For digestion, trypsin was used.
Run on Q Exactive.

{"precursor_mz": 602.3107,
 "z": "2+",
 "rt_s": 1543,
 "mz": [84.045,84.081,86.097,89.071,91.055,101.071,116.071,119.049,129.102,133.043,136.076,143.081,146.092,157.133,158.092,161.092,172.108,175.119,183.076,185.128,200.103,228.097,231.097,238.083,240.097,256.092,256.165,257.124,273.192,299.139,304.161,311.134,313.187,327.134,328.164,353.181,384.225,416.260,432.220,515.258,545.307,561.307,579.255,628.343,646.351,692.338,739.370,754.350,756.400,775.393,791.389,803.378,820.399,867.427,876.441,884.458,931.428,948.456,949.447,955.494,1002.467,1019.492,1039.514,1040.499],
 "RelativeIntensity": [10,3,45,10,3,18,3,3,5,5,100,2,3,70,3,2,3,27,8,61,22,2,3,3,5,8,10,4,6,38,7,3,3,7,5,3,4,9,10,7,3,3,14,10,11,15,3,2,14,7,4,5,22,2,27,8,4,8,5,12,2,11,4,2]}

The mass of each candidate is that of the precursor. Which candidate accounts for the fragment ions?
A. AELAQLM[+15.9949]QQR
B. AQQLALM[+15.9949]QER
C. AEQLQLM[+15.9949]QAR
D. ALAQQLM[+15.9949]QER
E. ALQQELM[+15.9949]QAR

Choice D (ALAQQLM[+15.9949]QER). b and y ions matched to peaks: 1 for A, 7 for B, 1 for C, 11 for D and 4 for E.

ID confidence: confident, 99%
Assigned peaks: imm. E-H2O at 84.045; imm. L/I at 86.097; imm. Q at 101.071; a_2 at 157.133; y_1-NH3 at 158.092; AQ-CO internal at 172.108; y_1 at 175.119; b_2 at 185.128; AQ internal at 200.103; b_3 at 256.165; QQ internal at 257.124; y_2 at 304.161; LAQ internal at 313.187; AQQ internal at 328.164; b_4 at 384.225; y_3 at 432.220; y_4-CH4SO at 515.258; y_4 at 579.255; y_5-CH4SO at 628.343; y_5 at 692.338; y_6-CH4SO at 756.400; y_6-NH3 at 803.378; y_6 at 820.399; y_7-CH4SO at 884.458; y_7-NH3 at 931.428; y_7 at 948.456; y_8-CH4SO at 955.494; y_8-NH3 at 1002.467; y_8 at 1019.492